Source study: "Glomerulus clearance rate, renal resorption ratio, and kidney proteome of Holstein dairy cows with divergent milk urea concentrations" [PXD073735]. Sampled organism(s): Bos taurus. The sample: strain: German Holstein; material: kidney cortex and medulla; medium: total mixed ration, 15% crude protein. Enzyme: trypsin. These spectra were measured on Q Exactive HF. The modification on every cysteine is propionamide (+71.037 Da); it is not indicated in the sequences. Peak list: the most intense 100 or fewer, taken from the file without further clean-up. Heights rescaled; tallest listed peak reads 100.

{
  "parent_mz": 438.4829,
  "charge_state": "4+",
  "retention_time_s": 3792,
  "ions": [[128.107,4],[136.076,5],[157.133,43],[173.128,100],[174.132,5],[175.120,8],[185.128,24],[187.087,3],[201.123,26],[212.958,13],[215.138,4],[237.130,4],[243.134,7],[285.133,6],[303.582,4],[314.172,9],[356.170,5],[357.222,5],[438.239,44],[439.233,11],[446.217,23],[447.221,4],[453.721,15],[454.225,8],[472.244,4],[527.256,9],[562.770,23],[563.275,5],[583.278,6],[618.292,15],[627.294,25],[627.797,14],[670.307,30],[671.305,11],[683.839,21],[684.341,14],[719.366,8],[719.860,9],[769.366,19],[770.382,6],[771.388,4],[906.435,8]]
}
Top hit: SLLALEAFHVSHPCR [99%]
Elemental formula: C78H123N23O21S; Theoretical neutral mass: 1749.8985 Da; Explained intensity: 81%; Cleavages seen: 12 of 14; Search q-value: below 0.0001; Protein: Maleylacetoacetate isomerase (GSTZ1, A0AAA9TXU3); Precursor neutral mass: 1749.902 Da; Residues the ladder does not order: S1-L2, P13-C14
Marked peaks:
* 175.12 = y(1)
* 446.22 = y(3)
* 583.28 = y(4)
* 670.31 = y(5)
* 769.37 = y(6)
* 906.44 = y(7)
* 453.72 = y(7)++
* 527.26 = y(8)++
* 562.77 = y(9)++
* 627.29 = y(10)++
* 683.84 = y(11)++
* 719.37 = y(12)++
* 201.12 = b(2)
* 618.29 = y(10)-H2O++
* 173.13 = a(2)
* 157.13 = internal-LA-CO
* 185.13 = internal-LA
* 215.14 = internal-LE-CO
* 243.13 = internal-LE
* 285.13 = internal-FH
* 314.17 = internal-ALE
* 356.17 = internal-AFH
* 174.13 = a(2) iso1
* 447.22 = y(3) iso1
* 454.23 = y(7)++ iso1
* 563.28 = y(9)++ iso1
* 627.80 = y(10)++ iso1
* 671.31 = y(5) iso1
* 684.34 = y(11)++ iso1